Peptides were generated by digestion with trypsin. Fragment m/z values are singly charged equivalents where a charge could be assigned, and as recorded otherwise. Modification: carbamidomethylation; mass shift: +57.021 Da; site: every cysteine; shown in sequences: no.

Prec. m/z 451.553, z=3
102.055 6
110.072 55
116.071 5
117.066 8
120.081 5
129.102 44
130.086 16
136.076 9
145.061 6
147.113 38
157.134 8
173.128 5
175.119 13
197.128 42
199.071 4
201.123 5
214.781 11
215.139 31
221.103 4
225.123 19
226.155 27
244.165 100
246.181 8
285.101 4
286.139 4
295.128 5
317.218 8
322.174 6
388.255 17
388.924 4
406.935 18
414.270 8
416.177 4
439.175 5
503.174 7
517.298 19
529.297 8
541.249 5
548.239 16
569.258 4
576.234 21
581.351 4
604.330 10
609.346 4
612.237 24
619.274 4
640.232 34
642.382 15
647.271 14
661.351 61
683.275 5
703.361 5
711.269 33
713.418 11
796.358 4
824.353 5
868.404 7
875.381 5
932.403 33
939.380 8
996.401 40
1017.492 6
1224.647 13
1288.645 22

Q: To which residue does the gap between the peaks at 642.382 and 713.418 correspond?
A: gap=71.036; residue=alanine (A); residue mass=71.037

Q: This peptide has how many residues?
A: 12 residues in total.

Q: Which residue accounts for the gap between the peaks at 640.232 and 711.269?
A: The interval measures 71.037 and matches alanine (A), residue mass 71.037.

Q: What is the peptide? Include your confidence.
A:
1) HM(+15.99)AM(+15.99)HAIDGIPK 99%

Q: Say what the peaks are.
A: 147.113: y1 | 244.165: y2 | 414.270: y4 | 529.297: y5 | 642.382: y6 | 713.418: y7 | 285.101: b2 | 503.174: b4 | 640.232: b5 | 711.269: b6 | 824.353: b7 | 939.380: b8 | 996.401: b9 | 129.102: y1-H2O | 130.086: y1-NH3 | 226.155: y2-H2O | 221.103: b2-CH4SO | 439.175: b4-CH4SO | 576.234: b5-CH4SO | 647.271: b6-CH4SO | 875.381: b8-CH4SO | 932.403: b9-CH4SO | 612.237: a5 | 683.275: a6 | 796.358: a7 | 286.139: internal IDG | 110.072: imm H

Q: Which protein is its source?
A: ABC transporter F family member 3 (LOC104211385, A0A1U7V8Z0, Nicotiana sylvestris), residues 222 to 233 (shared; other genes: 1).